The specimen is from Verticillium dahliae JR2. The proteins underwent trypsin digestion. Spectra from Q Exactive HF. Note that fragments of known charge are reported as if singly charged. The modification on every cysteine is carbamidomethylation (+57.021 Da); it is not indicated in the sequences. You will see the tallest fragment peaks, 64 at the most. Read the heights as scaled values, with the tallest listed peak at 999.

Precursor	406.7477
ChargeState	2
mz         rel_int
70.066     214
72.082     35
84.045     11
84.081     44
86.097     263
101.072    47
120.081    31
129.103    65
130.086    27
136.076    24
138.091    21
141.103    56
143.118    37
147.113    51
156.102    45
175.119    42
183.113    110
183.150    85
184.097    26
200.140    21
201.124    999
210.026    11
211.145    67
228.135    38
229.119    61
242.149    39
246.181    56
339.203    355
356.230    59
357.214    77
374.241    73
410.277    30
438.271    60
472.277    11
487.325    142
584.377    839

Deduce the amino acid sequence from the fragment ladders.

Taking the precursor at m/z 406.7477 with its charge of 2+, we get a neutral mass of 811.481 Da.

y-ion series, C-terminus onward, starting at 19.018 (water plus a proton):
y1 147.113: +128.095 = K
y2 246.181: +99.068 = V
y3 374.241: +128.060 = Q
y4 487.325: +113.084 = L/I
y5 584.377: +97.052 = P
From: last y ion; to: whole peptide (MH+); difference: 228.11 = a gap that fits D + L/I, or E + V, or M + P (order open)

Result: [gap 228.11]PLQVK, incomplete where a mass is shown. L = Leu or Ile.

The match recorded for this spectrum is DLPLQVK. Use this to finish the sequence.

The gap of 228.11 is DL, calculated 228.111.
Whole peptide: calculated 811.480 Da, measured 811.481.

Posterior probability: 99%
Ion assignments: a2 (201.124), y5 (584.377), int. PLQ (339.203), imm. L/I (86.097), imm. P (70.066), y4 (487.325), int. LP-CO (183.150), y3-NH3 (357.214), y3 (374.241), int. LP (211.145), y1-H2O (129.103), b2 (229.119), int. PLQV (438.271), y3-H2O (356.230), y2 (246.181), y1 (147.113), imm. Q (101.072), imm. K-NH3 (84.081), int. LQ (242.149), int. QV (228.135), imm. V (72.082), y1-NH3 (130.086), int. QV-CO (200.140), imm. Q-NH3 (84.045)